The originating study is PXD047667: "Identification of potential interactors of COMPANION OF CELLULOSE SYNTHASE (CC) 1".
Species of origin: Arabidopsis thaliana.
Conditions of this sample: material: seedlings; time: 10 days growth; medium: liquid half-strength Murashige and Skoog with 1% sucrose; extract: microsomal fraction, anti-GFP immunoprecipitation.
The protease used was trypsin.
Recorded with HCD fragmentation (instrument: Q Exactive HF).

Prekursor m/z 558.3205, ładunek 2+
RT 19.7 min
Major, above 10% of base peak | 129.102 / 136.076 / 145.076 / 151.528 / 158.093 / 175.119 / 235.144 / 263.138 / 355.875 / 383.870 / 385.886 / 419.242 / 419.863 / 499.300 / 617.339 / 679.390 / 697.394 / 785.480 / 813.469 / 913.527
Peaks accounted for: [(175.119, "y_1 +R"), (499.300, "y_4 +PVQ"), (697.394, "y_6 +PT"), (263.138, "b_2 +YV"), (419.242, "b_3 +R"), (617.339, "b_5 +PT"), (813.469, "b_7 +PV"), (158.093, "y_1-NH3"), (679.390, "y_6-H2O"), (235.144, "a_2"), (136.076, "imm(Y)")]
Shortlist: {"YVRPTPVQR": 0.99}
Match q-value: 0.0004
Observed mass: 1114.626 Da